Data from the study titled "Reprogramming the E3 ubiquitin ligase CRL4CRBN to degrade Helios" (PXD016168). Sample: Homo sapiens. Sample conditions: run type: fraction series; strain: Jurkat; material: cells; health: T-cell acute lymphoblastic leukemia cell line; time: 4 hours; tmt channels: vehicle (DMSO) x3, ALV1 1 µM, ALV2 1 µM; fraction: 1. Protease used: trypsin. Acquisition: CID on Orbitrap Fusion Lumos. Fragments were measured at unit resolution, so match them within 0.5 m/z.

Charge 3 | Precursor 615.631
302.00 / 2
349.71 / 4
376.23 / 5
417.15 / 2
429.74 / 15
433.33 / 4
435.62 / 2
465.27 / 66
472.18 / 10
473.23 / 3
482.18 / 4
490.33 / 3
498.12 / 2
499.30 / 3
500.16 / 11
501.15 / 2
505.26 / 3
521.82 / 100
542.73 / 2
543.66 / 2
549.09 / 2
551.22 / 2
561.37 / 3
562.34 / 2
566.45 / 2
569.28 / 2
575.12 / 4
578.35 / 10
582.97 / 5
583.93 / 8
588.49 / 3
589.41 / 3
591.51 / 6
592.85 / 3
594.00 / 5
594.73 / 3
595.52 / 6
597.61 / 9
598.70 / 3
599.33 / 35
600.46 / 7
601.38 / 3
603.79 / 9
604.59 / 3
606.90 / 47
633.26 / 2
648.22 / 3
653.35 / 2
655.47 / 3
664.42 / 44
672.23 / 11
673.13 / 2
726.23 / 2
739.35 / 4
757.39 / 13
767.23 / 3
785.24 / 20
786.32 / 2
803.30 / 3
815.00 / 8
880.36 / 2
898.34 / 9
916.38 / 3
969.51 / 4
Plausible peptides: {"ESDWDGIIAC(+57.02)HQGK(+229.16)": 0.99}
Formula: C76[13C]4H122N21[15N]O26S; Theoretical neutral mass: 1843.8726 Da; Matched intensity: 67%; Cleavages seen: 11 of 13; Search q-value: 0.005; Protein: WD repeat-containing protein 36 (WDR36, Q8NI36); Residues: 398-411; Organism: Homo sapiens
Interpreted peaks:
  376.23 y1
  433.33 y2
  561.37 y3
  429.74 y5(2+)
  465.27 y6(2+)
  521.82 y7(2+)
  578.35 y8(2+)
  606.90 y9(2+)
  664.42 y10(2+)
  757.39 y11(2+)
  815.00 y12(2+)
  633.26 b5
  803.30 b7
  916.38 b8
  500.16 b4-18
  672.23 b6-18
  785.24 b7-18
  898.34 b8-18
  501.15 b4-18+i
  673.13 b6-18+i
  786.32 b7-18+i